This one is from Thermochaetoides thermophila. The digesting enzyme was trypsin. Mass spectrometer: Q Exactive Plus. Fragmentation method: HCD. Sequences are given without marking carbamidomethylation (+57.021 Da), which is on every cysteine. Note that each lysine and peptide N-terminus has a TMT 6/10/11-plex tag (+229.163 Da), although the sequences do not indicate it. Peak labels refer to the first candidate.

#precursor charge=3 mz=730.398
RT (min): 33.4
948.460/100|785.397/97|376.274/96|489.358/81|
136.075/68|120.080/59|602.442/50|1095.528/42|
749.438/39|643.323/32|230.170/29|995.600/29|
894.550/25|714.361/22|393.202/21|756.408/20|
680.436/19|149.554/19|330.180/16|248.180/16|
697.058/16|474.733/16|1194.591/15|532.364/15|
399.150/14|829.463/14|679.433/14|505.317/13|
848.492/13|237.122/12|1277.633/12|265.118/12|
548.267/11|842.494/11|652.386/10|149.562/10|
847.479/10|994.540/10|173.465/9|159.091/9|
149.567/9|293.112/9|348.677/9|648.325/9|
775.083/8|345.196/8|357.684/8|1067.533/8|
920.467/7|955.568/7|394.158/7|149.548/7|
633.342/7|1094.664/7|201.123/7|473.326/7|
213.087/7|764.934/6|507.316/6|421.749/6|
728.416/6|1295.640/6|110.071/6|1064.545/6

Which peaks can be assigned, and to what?
  376.27 y1
  489.36 y2
  602.44 y3
  894.55 y5
  995.60 y6
  1094.66 y7
  345.20 b1
  643.32 b5
  714.36 b6
  785.40 b7
  948.46 b8
  1095.53 b9
  1194.59 b10
  1295.64 b11
  764.93 y11-H2O^2+
  1277.63 b11-H2O
  920.47 a8
  1067.53 a9
  201.12 int VT
  237.12 int TY-CO
  265.12 int TY
  293.11 int YE
  394.16 int TYE
  120.08 immonium F
  136.08 immonium Y
  230.17 cleaved tag

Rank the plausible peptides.
DGPGSAAYFVTYEIIK
Conf.: confident, 99%

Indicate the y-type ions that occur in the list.
y1, y2, y3, y5, y6 and y7.

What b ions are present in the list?
b1, b5, b6, b7, b8, b9, b10 and b11.